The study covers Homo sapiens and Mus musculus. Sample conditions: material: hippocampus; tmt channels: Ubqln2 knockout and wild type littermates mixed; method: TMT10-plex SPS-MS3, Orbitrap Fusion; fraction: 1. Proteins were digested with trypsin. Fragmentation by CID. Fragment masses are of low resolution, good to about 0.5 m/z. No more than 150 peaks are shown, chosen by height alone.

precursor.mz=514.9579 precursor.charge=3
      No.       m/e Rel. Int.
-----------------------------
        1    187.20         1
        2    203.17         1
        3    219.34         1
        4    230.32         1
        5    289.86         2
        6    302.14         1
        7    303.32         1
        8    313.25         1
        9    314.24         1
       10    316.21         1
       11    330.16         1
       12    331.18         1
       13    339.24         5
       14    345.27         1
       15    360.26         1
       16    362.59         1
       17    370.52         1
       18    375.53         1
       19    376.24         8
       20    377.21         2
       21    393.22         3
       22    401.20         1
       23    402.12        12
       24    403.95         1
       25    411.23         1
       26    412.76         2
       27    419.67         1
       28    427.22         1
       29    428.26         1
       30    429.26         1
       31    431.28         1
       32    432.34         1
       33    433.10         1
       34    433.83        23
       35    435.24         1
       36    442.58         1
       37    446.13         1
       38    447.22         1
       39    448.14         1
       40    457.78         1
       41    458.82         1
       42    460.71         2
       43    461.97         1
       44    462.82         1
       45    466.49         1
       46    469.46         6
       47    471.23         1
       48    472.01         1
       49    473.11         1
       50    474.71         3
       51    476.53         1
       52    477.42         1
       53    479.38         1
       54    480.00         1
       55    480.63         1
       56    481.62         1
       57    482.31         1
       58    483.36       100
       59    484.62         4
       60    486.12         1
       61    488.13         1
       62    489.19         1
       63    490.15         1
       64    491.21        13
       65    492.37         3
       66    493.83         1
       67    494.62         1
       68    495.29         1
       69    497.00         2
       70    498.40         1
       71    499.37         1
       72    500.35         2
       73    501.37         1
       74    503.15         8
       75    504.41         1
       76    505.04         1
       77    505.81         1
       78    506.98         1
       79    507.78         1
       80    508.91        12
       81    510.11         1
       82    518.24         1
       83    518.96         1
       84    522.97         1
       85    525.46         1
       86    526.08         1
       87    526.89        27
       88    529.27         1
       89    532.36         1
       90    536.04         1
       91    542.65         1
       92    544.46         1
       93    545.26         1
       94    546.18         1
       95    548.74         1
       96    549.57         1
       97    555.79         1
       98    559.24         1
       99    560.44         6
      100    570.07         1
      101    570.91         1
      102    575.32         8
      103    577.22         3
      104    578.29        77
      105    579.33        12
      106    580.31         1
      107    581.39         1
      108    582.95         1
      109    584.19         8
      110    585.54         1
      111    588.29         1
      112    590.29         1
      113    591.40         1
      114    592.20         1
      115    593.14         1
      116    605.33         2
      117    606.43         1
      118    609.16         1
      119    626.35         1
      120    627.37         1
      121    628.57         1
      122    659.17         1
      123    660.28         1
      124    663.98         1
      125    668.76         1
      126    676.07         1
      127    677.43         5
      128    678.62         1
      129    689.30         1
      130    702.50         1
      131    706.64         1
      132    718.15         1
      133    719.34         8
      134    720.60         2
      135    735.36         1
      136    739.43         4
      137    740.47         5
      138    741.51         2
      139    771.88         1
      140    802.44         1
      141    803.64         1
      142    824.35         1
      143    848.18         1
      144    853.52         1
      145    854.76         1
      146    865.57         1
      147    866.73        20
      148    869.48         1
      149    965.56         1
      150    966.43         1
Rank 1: [TMT6plex]-DFINFVSDK[TMT6plex] (prob. 99%)
Calculated monoisotopic mass: 1541.8495 Da; Mass error: +1.5 ppm; Explained intensity: 70%; Bonds covered: 5 of 8; From protein: Thioredoxin-related transmembrane protein 1 (Tmx1, Q8VBT0); Protein positions: 122-130; Taxon: Mus musculus; Observed mass: 1541.852 Da; Residues whose order the peaks leave open: D1-N4
Ions assigned: y4++ 339.24, y1 376.24, y1 M+1 377.21, b5++ 433.83, y6-H2O++ 460.71, b6++ 483.36, y2 491.21, parent-H2O+++ 508.91, y3-H2O 560.44, b8-H2O++ 575.32, a3 577.22, y3 578.29, y3 M+1 579.33, b8++ 584.19, y4 677.43, y4 M+1 678.62, b4 719.34, b5 866.73